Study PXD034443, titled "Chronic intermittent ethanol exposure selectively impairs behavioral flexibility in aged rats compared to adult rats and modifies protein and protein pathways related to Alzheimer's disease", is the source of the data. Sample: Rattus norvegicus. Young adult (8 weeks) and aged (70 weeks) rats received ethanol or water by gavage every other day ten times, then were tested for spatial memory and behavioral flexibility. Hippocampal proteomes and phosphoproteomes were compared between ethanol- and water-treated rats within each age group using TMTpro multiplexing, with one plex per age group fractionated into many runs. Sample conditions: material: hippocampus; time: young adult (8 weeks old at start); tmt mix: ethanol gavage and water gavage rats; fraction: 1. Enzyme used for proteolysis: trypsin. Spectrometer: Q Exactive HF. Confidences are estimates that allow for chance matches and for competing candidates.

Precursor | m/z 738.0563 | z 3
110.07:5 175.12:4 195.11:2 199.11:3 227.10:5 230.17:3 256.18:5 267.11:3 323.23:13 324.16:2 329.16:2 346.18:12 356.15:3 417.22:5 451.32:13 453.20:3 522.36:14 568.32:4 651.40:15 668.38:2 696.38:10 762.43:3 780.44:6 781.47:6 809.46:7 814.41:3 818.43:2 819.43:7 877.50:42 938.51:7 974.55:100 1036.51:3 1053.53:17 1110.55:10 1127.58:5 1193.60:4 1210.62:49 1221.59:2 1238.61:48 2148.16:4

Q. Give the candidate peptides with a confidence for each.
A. RVPSQQIEDGQPPEEAK[TMTpro]
Probability correct: 0.99

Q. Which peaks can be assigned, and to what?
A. 195.11 int PP, 199.11 int PE-CO, 227.10 int PE, 256.18 b2, 324.16 int PPE, 356.15 int PEE, 451.32 y1, 453.20 int PPEE, 522.36 y2, 568.32 b5, 651.40 y3, 668.38 a6, 696.38 b6, 762.43 y4-H2O, 780.44 y4, 781.47 a7, 809.46 b7, 814.41 y12-NH3++, 877.50 y5, 938.51 b8, 974.55 y6, 1036.51 b9-NH3, 1053.53 b9, 1110.55 b10, 1210.62 a11, 1221.59 b11-NH3, 1238.61 b11